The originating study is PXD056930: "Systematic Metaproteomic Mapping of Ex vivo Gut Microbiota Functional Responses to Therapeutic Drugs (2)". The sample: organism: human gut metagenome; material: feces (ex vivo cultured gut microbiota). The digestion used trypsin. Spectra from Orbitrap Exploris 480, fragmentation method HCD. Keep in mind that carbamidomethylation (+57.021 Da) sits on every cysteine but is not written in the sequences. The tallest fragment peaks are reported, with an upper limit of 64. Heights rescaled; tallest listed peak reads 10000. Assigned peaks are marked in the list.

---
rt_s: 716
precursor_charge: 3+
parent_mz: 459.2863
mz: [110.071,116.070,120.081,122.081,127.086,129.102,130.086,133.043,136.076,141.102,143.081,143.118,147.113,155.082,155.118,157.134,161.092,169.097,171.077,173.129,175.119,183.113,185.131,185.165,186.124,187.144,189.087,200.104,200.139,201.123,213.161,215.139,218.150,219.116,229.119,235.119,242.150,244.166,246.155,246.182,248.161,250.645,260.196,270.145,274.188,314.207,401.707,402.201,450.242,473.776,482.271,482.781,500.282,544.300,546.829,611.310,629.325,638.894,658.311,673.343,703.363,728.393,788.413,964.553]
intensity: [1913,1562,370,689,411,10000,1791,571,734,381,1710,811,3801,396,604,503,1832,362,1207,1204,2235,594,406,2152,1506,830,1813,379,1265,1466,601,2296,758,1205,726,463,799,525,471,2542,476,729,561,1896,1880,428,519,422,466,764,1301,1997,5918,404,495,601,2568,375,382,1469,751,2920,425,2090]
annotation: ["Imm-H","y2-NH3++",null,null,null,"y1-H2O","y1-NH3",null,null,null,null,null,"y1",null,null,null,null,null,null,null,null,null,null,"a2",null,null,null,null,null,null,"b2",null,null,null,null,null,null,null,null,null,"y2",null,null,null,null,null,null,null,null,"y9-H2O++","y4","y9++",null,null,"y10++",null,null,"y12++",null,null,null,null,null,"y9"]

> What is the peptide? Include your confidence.
VLAKPGSIKPHTK [very strong]

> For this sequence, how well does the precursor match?
Error +1.7 ppm vs. calculated m/z 459.2855.

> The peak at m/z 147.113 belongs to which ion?
The ion y1 gives the peak at m/z 147.113; it corresponds to the last residue (K), charge 1+.

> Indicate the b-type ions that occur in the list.
b2.

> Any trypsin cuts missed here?
Zero missed sites.